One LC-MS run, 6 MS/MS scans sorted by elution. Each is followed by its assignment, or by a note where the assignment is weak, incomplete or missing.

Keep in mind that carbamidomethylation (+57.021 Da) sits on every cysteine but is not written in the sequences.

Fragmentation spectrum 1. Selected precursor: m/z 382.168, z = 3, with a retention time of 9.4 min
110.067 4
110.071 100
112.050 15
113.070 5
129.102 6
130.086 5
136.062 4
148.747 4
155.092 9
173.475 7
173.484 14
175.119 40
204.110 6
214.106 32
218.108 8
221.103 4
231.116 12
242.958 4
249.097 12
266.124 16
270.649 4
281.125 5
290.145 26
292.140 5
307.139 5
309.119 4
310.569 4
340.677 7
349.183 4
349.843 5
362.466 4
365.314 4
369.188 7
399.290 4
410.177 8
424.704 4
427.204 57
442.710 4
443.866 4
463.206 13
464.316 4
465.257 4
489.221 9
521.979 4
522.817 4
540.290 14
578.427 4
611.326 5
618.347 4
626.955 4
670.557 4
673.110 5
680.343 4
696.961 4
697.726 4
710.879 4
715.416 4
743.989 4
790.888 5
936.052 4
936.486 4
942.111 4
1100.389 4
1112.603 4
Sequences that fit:
  HQTS(ph)ALHDR | strong, 85%
  HQT(ph)SALHDR | very weak, 15%
The fragments leave the site open.
PTMs: phosphorylation on S4
Molecular formula: C43H70N17O18P
Calculated mass: 1143.4822 Da
Order not shown by the fragments: H1-Q2, T3-S4
Fragment ions, assuming the first: imm(H) 110.071; y1 175.119; y3 2+ 214.106; b2-NH3 249.097; b2 266.124; y4 2+ 270.649; y2 290.145; y6-H3PO4 2+ 340.677; y3-NH3 410.177; y3 427.204; y4 540.290; y5 611.326; y6-H3PO4 680.343

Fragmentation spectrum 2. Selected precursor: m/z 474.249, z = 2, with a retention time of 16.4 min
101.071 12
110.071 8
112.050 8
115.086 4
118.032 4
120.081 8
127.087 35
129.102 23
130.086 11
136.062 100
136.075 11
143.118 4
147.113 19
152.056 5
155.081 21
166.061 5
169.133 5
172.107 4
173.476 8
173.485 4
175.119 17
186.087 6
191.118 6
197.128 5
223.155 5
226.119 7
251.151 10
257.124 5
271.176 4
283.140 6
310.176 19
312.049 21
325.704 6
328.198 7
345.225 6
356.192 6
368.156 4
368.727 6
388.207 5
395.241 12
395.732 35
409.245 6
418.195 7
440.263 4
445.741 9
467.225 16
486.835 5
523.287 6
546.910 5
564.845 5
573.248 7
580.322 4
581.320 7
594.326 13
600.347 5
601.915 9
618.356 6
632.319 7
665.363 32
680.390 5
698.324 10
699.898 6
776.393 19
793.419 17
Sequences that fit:
  GPQAANVYK | very strong, 99%
PTMs: none
Molecular formula: C42H66N12O13
Calculated mass: 946.4872 Da
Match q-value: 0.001
Order not shown by the fragments: none
Fragment ions: imm(Q) 101.071; a2 127.087; y1-H2O 129.102; y1-NH3 130.086; imm(Y) 136.075; y1 147.113; b2 155.081; int(AAN) 257.124; b3 283.140; y2 310.176; int(AANV) 356.192; y3 409.245; y8 2+ 445.741; y4 523.287; y5 594.326; y6 665.363; y7-NH3 776.393; y7 793.419

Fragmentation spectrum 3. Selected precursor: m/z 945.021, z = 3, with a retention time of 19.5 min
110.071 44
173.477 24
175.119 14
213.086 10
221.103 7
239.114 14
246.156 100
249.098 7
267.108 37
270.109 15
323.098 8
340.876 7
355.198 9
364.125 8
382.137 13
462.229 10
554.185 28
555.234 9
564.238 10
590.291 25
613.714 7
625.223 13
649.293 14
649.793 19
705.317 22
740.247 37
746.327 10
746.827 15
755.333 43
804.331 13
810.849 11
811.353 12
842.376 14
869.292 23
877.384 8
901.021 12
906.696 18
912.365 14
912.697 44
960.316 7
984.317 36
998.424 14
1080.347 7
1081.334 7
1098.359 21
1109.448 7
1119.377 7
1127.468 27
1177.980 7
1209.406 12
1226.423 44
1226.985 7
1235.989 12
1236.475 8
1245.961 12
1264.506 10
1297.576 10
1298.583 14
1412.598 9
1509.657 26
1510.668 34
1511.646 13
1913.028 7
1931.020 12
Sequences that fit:
  HEDGDADEDNQPDGLES(ph)SHDQTDAR | weak, 60%
  HEDGDADEDNQPDGLESS(ph)HDQTDAR | weak, 40%
The fragments leave the site open.
Fragment ions, assuming the first: imm(H) 110.071; y1 175.119; int(PD) 213.086; a2 239.114; y2 246.156; b2-H2O 249.098; b2 267.108; int(PDG) 270.109; b3-H2O 364.125; b3 382.137; y4 462.229; b5 554.185; y10-H3PO4 2+ 564.238; y5 590.291; b11 2+ 613.714; b6 625.223; y12-H3PO4 2+ 649.293; y12-H3PO4 2+ isotope 649.793; y6 705.317; b7 740.247; y14-H3PO4 2+ 755.333; y14 2+ 804.331; y7 842.376; b8 869.292; precursor-H3PO4 3+ 912.365; precursor-H3PO4 3+ isotope 912.697; b9 984.317; y9-H3PO4 998.424; b10-H2O 1080.347; b10-NH3 1081.334; b10 1098.359; y10-H3PO4 1127.468; b11-NH3 1209.406; b11 1226.423; y12-H3PO4 1297.576; y12-H3PO4 isotope 1298.583; y13-H3PO4 1412.598; y14-H3PO4 1509.657; y14-H3PO4 isotope 1510.668

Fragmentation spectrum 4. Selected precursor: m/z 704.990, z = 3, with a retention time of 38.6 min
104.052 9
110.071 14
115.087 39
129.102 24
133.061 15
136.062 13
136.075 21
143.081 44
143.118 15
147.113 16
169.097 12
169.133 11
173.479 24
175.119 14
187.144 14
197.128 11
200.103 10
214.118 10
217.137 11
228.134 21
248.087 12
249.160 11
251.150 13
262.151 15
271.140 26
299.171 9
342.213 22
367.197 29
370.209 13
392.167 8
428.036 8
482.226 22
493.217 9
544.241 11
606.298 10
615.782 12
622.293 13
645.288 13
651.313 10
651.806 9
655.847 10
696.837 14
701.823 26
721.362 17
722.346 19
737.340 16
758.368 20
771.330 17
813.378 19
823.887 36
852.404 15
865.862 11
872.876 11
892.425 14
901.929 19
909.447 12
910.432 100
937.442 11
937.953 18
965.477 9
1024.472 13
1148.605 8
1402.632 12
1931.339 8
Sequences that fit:
  AAAGVMITAS(ph)HNPPAYNGYK | weak, 55%
  AAAGVMIT(ph)ASHNPPAYNGYK | very weak, 35%
  none of these | very weak, 10%
The fragments leave the site open.
Fragment ions, assuming the first: imm(M) 104.052; imm(H) 110.071; a2 115.087; y1-H2O 129.102; imm(Y) 136.075; b2 143.081; y1 147.113; int(AAG) 200.103; b3 214.118; int(AGV) 228.134; b4 271.140; int(AAGV) 299.171; a5 342.213; y3 367.197; b5 370.209; y8-NH3 892.425; y8 909.447

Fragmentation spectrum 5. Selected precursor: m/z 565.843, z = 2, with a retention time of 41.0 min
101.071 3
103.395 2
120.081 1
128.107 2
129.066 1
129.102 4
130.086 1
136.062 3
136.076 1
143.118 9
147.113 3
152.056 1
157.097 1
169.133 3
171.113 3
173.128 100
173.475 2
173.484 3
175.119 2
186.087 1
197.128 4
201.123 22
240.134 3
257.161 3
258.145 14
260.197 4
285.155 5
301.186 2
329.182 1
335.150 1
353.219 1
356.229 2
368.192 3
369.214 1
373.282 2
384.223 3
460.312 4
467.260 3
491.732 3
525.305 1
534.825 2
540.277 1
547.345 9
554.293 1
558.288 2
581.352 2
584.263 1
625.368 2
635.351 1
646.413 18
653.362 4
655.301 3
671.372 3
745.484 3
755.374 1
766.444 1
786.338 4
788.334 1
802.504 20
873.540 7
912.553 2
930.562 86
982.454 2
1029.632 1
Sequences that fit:
  TVGAGVVSSIIK | very strong, 99%
PTMs: none
Molecular formula: C50H91N13O16
Calculated mass: 1129.6707 Da
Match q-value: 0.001
Order not shown by the fragments: none
Fragment ions: int(GA-CO) 101.071; int(GA) 129.066; y1-H2O 129.102; y1-NH3 130.086; y1 147.113; int(VG) 157.097; a2 173.128; int(GAG) 186.087; b2 201.123; b3-H2O 240.134; b3 258.145; y2 260.197; int(VGAG) 285.155; a4 301.186; b4 329.182; b5-H2O 368.192; y3 373.282; y4 460.312; b6-H2O 467.260; y5 547.345; y6 646.413; b8-H2O 653.362; b8 671.372; y7 745.484; y8 802.504; y9 873.540; y10-H2O 912.553; y10 930.562; y11 1029.632

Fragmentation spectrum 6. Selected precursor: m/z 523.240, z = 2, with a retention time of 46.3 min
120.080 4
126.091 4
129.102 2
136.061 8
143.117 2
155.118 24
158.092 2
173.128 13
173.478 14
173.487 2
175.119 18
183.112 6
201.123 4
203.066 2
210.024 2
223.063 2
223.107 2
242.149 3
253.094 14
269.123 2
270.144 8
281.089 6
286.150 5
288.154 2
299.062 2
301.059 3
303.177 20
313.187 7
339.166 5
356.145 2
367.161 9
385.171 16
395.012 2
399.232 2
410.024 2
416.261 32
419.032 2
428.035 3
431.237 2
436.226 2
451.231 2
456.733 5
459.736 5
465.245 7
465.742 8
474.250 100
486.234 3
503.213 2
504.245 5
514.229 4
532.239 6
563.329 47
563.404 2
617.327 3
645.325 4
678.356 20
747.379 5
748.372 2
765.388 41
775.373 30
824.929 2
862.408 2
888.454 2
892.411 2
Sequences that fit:
  S(ph)LSDFLQR | very strong, 99%
PTMs: phosphorylation on S1
Molecular formula: C42H69N12O17P
Calculated mass: 1044.4641 Da
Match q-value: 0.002
Order not shown by the fragments: S1-L2
Fragment ions: imm(F) 120.080; y1-NH3 158.092; int(LS-CO) 173.128; y1 175.119; b2-H3PO4 183.112; int(LS) 201.123; int(SD) 203.066; int(LQ) 242.149; a2 253.094; b3-H3PO4 270.144; b2 281.089; y2-NH3 286.150; y2 303.177; b4-H3PO4 385.171; y3-NH3 399.232; y3 416.261; precursor-H3PO4 2+ 474.250; int(DFLQ) 504.245; precursor-H2O 2+ 514.229; b5-H3PO4 532.239; y4 563.329; b6-H3PO4 645.325; y5 678.356; y6-H2O 747.379; y6 765.388

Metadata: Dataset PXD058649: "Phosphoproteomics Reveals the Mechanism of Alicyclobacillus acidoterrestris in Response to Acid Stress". The sample was obtained from Alicyclobacillus acidoterrestris. The study asks how the juice-spoilage bacterium Alicyclobacillus acidoterrestris responds to acid stress at the level of protein phosphorylation. Log-phase cells were moved into medium at pH 2.0, 2.5, 3.0 or 4.0 (control) for 20 or 60 minutes and analysed by quantitative phosphoproteomics. Cells ground in liquid nitrogen, lysed in urea buffer, TCA precipitated, trypsin digested, reduced and alkylated; phosphopeptides enriched; LC-MS/MS on Q Exactive HF. Conditions of this sample: material: cells; medium: AAM medium. The digestion used trypsin. MS2 spectra: HCD, acquired on Q Exactive HF.